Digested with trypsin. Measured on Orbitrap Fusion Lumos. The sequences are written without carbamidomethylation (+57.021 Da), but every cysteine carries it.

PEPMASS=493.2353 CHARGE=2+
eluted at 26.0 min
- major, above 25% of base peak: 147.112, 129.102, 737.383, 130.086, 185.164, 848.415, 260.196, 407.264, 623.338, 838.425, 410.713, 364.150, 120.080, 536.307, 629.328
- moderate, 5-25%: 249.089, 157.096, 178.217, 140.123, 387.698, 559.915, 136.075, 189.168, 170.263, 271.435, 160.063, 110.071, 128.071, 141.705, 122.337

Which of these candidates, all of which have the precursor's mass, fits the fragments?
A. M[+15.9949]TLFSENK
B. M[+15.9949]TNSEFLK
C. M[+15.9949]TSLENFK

B, M[+15.9949]TNSEFLK. The matched b and y ions number 4 for A, 8 for B and 4 for C.

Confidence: confident, 99%
Matched peaks: 147.112 (y1), 129.102 (y1-H2O), 737.383 (y6), 130.086 (y1-NH3), 260.196 (y2), 407.264 (y3), 623.338 (y5), 838.425 (y7), 410.713 (y7-H2O^2), 364.150 (int(SEF)), 120.080 (immonium F), 536.307 (y4), 249.089 (b2)